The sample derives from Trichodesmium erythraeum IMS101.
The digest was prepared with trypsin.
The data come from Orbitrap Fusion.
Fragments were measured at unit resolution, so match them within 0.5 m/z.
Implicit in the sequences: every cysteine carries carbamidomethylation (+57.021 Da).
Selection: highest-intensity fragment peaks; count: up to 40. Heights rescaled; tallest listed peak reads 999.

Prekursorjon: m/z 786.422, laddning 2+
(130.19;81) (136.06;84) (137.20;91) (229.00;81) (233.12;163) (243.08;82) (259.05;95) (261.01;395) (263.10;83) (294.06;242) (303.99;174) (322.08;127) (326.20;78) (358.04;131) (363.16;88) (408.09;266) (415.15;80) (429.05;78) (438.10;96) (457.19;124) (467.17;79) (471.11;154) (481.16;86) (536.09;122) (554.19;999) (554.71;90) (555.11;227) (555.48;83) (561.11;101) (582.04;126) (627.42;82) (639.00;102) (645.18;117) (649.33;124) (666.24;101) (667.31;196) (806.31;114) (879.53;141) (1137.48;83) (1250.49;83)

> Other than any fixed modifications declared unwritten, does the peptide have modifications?
No, nothing to report.

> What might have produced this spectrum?
SSFLEEVIIPYFK
ID confidence: very strong, 99%

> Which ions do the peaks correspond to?
457.19,y(3)
554.19,y(4)
667.31,y(5)
879.53,y(7)
1137.48,y(9)
322.08,b(3)
649.33,y(5)-H2O
303.99,b(3)-H2O
294.06,a(3) or y(2)
136.06,Imm-Y